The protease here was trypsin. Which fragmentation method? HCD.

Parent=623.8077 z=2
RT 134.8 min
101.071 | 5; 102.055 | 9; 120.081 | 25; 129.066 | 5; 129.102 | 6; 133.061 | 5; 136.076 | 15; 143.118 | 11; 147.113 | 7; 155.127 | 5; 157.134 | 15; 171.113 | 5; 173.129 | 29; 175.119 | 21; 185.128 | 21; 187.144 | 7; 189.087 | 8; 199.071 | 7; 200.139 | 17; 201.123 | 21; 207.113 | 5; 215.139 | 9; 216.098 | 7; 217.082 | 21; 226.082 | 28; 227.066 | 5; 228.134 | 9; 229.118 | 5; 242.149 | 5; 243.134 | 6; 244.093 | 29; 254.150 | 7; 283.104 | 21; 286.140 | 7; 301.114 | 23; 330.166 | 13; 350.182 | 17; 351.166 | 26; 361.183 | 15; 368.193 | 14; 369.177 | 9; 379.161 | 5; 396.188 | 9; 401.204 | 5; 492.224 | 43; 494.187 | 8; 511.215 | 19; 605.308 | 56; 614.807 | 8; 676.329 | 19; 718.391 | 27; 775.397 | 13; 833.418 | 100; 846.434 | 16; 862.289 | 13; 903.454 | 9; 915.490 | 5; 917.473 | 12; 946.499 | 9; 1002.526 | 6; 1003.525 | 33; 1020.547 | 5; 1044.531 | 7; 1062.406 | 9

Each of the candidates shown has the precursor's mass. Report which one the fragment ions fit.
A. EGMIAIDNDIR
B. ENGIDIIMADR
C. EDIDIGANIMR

B: ENGIDIIMADR.

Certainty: secure
Ion assignments: 102.055: a1, 143.118: GI-CO internal, 171.113: GI internal, 175.119: y1, 201.123: ID-CO internal, 216.098: a2, 226.082: b2-H2O, 227.066: b2-NH3, 229.118: ID internal, 244.093: b2, 283.104: b3-H2O, 286.140: GID internal, 301.114: b3, 361.183: y3, 396.188: b4-H2O, 492.224: y4, 511.215: b5-H2O, 605.308: y5, 614.807: prec-H2O++, 718.391: y6, 833.418: y7, 946.499: y8, 1003.525: y9